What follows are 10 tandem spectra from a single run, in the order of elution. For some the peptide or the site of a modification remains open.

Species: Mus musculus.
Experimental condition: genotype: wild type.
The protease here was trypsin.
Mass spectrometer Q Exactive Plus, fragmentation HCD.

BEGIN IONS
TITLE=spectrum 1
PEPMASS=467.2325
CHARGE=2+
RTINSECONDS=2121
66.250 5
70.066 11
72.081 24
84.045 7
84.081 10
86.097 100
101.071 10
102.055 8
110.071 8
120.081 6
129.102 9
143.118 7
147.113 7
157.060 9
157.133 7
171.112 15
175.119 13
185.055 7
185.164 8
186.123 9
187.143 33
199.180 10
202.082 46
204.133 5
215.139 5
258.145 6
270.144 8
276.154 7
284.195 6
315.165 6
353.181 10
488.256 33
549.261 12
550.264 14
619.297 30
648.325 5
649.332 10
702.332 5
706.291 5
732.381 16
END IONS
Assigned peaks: {"imm Q-NH3": 84.045, "imm L/I": 86.097, "imm Q": 101.071, "y1": 175.119, "b2-NH3": 185.055, "b2": 202.082, "b3": 315.165, "y4": 488.256, "y5": 619.297, "y6": 732.381}
Candidate: SNLMNQAR (95%)
Taxon: Mus musculus | Order not fixed by the main ion series: S1-N2, N5-A7

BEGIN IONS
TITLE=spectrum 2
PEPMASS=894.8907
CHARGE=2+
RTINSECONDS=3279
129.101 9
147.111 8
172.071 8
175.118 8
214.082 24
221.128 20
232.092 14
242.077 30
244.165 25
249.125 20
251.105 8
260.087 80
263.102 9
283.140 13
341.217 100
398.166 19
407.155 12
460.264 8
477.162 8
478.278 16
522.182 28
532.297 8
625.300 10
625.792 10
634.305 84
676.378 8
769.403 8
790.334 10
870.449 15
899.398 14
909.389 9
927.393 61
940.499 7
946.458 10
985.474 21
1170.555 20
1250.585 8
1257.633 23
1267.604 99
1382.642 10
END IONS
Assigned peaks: {"y1-H2O": 129.101, "y1": 147.111, "a2": 232.092, "b2-H2O": 242.077, "y2": 244.165, "b2": 260.087, "internal DF": 263.102, "internal PGQ": 283.140, "y3": 341.217, "internal DPGQ": 398.166, "b3": 407.155, "y4-H2O": 460.264, "y4": 478.278, "b4": 522.182, "y11-H2O++": 625.300, "y11-NH3++": 625.792, "y11++": 634.305, "y6": 769.403, "y7": 870.449, "y8": 985.474, "y10": 1170.555, "y11-NH3": 1250.585, "y11": 1267.604, "y12": 1382.642}
Candidate: [Carbamidomethyl]-SDFDPGQDTYQHPPK (70%); or something else (30%)

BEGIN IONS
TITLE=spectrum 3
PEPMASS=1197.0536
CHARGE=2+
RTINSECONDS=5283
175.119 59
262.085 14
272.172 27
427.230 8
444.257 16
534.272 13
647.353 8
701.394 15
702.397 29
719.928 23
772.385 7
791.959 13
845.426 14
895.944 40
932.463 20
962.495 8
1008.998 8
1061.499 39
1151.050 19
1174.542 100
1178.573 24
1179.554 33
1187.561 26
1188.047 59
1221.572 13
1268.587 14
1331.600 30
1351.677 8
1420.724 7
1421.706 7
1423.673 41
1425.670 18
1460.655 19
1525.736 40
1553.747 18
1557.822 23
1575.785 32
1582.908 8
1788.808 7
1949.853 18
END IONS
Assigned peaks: {"y1": 175.119, "b2": 262.085, "y4-NH3": 427.230, "y4": 444.257, "y7": 845.426, "y15++": 895.944, "y8": 932.463, "y17++": 1008.998, "y9": 1061.499, "precursor-H2O++": 1187.561, "precursor-NH3++": 1188.047, "b11": 1331.600, "b12": 1460.655, "y13-NH3": 1525.736, "b15": 1788.808}
Candidate: TC[Carbamidomethyl]NPETFPLRN[Deamidated]ESLQC[Carbamidomethyl]PTAR isolated at M+1 (90%)
Taxon: Mus musculus | Order not fixed by the main ion series: T1-C2, P4-E5, T6-N11, L14-Q15, P17-A19

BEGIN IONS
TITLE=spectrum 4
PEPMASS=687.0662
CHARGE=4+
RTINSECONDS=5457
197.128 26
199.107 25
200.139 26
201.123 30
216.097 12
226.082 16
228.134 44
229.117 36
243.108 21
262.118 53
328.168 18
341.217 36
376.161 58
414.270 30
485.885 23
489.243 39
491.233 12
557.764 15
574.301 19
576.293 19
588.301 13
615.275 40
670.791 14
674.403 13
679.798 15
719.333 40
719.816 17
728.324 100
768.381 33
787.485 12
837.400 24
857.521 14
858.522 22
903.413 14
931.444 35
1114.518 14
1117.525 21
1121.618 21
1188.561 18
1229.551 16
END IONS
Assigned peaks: {"b3-NH3": 226.082, "b3": 243.108, "y4": 414.270, "y5": 574.301, "y7": 768.381, "y8": 931.444, "y9": 1117.525, "y10": 1188.561}
Candidate: NGASAGVAAQHSQC[Carbamidomethyl]FAAWYGHC[Carbamidomethyl]PGLK (90%)
Taxon: Mus musculus | Order not fixed by the main ion series: N1-A3, S4-A16, G20-H21, P23-K26

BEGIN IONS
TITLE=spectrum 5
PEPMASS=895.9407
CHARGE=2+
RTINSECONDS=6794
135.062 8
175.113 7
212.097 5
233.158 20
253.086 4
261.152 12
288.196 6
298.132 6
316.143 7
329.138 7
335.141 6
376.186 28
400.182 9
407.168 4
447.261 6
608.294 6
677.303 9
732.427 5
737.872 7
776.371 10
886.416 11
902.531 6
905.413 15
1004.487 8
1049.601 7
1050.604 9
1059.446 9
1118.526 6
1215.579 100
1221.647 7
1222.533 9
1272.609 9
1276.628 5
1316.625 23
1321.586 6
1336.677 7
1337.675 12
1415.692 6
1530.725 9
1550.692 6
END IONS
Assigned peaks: {"b3": 376.186, "y10++": 608.294, "y5": 677.303, "y6": 776.371, "y7": 905.413, "y8": 1004.487, "y9": 1118.526, "y10": 1215.579, "y11": 1316.625, "y12": 1415.692, "y13": 1530.725}
Candidate: FLN[Deamidated]VTPNVEVNVEC[Carbamidomethyl]R (98%)
Taxon: Mus musculus | Order not fixed by the main ion series: F1-L2, N11-R15

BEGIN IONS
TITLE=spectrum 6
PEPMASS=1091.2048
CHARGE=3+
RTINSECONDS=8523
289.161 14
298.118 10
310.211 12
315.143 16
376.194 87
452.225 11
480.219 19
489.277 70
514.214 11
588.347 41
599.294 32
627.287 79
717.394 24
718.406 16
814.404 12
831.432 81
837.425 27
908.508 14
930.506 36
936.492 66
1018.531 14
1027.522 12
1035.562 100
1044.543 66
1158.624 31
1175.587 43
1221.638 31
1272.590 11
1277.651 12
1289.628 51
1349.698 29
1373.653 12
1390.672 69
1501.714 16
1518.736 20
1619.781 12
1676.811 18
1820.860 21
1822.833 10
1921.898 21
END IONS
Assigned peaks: {"y2": 289.161, "internal PLV": 310.211, "internal WQ": 315.143, "y3": 376.194, "a4": 452.225, "b4": 480.219, "y4": 489.277, "y5": 588.347, "a5": 599.294, "b5": 627.287, "y6": 717.394, "y7-NH3": 814.404, "y7": 831.432, "b7": 837.425, "y8": 930.506, "b8": 936.492, "b9-NH3": 1018.531, "y9-NH3": 1027.522, "b9": 1035.562, "y9": 1044.543, "y10": 1175.587, "b10": 1221.638, "y11-NH3": 1272.590, "y11": 1289.628, "b11": 1349.698, "y12-NH3": 1373.653, "y12": 1390.672, "y13-NH3": 1501.714, "y13": 1518.736, "y14": 1619.781, "y15": 1676.811, "y17": 1820.860, "y18": 1921.898}
Candidate: LNDHFPLVVWQTGSGTQTNMNVNEVISNR isolated at M+1 (90%)
Taxon: Mus musculus | Order not fixed by the main ion series: L1-H4, P6-L7, G13-S14, N28-R29

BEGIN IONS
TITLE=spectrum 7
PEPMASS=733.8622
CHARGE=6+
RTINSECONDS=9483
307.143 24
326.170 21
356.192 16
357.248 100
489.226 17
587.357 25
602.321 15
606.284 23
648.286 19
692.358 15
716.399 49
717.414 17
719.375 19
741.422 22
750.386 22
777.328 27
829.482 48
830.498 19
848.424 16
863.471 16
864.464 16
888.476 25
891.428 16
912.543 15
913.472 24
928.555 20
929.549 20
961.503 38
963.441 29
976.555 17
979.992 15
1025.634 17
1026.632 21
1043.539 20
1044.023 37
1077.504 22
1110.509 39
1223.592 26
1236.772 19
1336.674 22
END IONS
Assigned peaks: {"b3": 356.192, "y3": 357.248, "y5": 587.357, "y6": 716.399, "y7": 829.482, "y8": 928.555}
Candidate: LNQATVTSNRPGLFYGQC[Carbamidomethyl]SEIC[Carbamidomethyl]GSNHSFMPIVLEMVPLK isolated at M+3 (20%); or LNQATVTSN[Deamidated]RPGLFYGQC[Carbamidomethyl]SEIC[Carbamidomethyl]GSNHSFMPIVLEMVPLK isolated at M+2 (15%); or LNQATVTSNRPGLFYGQC[Carbamidomethyl]SEIC[Carbamidomethyl]GSN[Deamidated]HSFMPIVLEMVPLK isolated at M+2 (15%); or something else (50%)
The 1 Da shift has two readings: isotope or deamidation.

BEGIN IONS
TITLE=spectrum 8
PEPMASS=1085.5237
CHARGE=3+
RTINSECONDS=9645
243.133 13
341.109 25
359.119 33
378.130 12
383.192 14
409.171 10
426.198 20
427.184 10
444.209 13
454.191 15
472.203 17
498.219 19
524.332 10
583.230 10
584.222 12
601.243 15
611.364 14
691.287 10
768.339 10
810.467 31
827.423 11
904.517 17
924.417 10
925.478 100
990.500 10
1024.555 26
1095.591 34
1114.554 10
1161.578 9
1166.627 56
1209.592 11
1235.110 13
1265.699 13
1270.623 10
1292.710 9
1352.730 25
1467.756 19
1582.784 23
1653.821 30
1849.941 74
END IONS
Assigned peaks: {"internal IE": 243.133, "b3-H2O": 341.109, "b3": 359.119, "internal FDD": 378.130, "internal PVAD": 383.192, "a4": 444.209, "b4-H2O": 454.191, "b4": 472.203, "internal PVADD": 498.219, "y4": 524.332, "b5-H2O": 583.230, "b5-NH3": 584.222, "b5": 601.243, "y5": 611.364, "b7-NH3": 768.339, "y7": 810.467, "y16++": 827.423, "y8": 925.478, "y9": 1024.555, "y10": 1095.591, "y22++": 1161.578, "y11": 1166.627, "y23++": 1235.110, "y12": 1265.699, "y24++": 1270.623, "y13": 1352.730, "y14": 1467.756, "y15": 1582.784, "y16": 1653.821, "y18": 1849.941}
Candidate: EDNIELAFDDLEPVADDSVAAVDQASHLVR isolated at M+1 (99%)
Taxon: Mus musculus | Order not fixed by the main ion series: E1-N3, D9-E12, P13-V14, Q24-A25, H27-R30

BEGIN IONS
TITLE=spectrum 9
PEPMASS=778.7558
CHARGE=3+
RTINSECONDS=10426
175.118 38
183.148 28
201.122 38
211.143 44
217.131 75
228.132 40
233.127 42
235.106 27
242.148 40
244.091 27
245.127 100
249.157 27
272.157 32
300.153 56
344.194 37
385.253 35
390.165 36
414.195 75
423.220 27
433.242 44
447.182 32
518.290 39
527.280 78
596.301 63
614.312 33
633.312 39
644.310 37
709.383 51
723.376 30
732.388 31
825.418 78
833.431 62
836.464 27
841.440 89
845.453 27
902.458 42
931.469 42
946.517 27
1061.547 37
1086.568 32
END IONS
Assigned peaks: {"a2": 272.157, "b2": 300.153, "internal PFV": 344.194, "internal PYE": 390.165, "b3": 414.195, "y4": 433.242, "internal PYEG": 447.182, "b4": 527.280, "b5-H2O": 596.301, "b5": 614.312, "b6-H2O": 709.383, "b7": 841.440}
Candidate: [Carbamidomethyl]-LENLSLNPYEGLLLQFPFVA (40%); or something else (60%)

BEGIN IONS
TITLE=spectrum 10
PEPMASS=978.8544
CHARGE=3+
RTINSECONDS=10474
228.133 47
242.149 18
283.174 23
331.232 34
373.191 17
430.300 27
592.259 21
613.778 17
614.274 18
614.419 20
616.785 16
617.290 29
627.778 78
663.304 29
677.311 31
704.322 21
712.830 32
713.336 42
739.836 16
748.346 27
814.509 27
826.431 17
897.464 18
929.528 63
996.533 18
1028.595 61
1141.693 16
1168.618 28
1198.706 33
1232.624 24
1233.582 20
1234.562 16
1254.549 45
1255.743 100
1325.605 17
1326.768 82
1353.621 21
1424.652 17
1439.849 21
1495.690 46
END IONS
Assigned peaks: {"b3": 228.133, "internal LQ": 242.149, "y3": 331.232, "internal MLQ": 373.191, "y4": 430.300, "y6": 614.419, "y8": 814.509, "y9": 929.528, "y10": 1028.595, "y11": 1141.693, "y12": 1198.706, "b12": 1254.549, "y13": 1255.743, "y14": 1326.768, "b13": 1353.621, "b14": 1424.652, "y15": 1439.849, "b15": 1495.690}
Candidate: VAGMLQNFEGNAVAAIAGGLVDAEALVALK and a sodium ion in place of a proton (+21.982 Da), position not fixed by the fragments (90%)
Taxon: Mus musculus